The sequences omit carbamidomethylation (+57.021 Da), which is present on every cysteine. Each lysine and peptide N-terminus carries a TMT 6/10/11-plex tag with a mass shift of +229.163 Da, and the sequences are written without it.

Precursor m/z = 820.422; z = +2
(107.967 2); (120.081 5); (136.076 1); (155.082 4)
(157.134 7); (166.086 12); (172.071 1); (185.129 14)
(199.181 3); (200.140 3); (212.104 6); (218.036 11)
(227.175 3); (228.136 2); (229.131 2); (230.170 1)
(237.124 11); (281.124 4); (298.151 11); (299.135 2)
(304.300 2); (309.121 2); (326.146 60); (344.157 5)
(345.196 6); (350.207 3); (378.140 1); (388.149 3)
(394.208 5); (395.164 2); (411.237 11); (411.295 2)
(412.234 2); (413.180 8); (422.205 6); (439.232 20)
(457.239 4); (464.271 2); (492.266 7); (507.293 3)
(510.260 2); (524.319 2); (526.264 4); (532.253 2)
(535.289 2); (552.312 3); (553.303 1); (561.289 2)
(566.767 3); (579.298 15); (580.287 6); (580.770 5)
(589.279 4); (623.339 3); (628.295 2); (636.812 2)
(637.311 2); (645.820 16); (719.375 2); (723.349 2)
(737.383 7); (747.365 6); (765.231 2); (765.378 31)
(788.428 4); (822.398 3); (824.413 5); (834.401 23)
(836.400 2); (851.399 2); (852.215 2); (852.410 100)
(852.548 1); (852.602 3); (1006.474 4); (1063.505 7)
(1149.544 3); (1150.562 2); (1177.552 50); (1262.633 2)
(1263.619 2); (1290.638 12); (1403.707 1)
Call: DFSWSPGGNIIAF 0.99
Backbone bonds with an ion: 10 of 12; From protein: Eukaryotic translation initiation factor 3 subunit B (Eif3b, Q4G061); Position in protein: 452-464; Organism: Rattus norvegicus
Peak labels: 166.09 y1; 237.12 y2; 350.21 y3; 788.43 y8; 345.20 b1; 492.27 b2; 579.30 b3; 765.38 b4; 852.41 b5; 1063.51 b8; 1177.55 b9; 1290.64 b10; 1403.71 b11; 561.29 b3-H2O; 747.37 b4-H2O; 834.40 b5-H2O; 464.27 a2; 737.38 a4; 824.41 a5; 1262.63 a10; 155.08 internal-PG; 157.13 internal-IA-CO; 172.07 internal-GN; 185.13 internal-IA; 199.18 internal-II-CO; 200.14 internal-NI-CO; 212.10 internal-PGG; 227.18 internal-II; 228.14 internal-NI; 299.14 internal-SPGG; 326.15 internal-PGGN; 439.23 internal-PGGNI; 552.31 internal-PGGNII; 120.08 F immonium; 230.17 tag ion

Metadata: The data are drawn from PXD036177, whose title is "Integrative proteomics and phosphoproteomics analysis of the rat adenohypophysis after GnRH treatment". Sampled organism(s): Rattus norvegicus. The sample: material: adenohypophysis; multiplexed conditions: negative control and GnRH (gonadorelin) treated. The enzyme used for digestion was trypsin. Acquisition details: instrument Q Exactive HF, fragmentation HCD.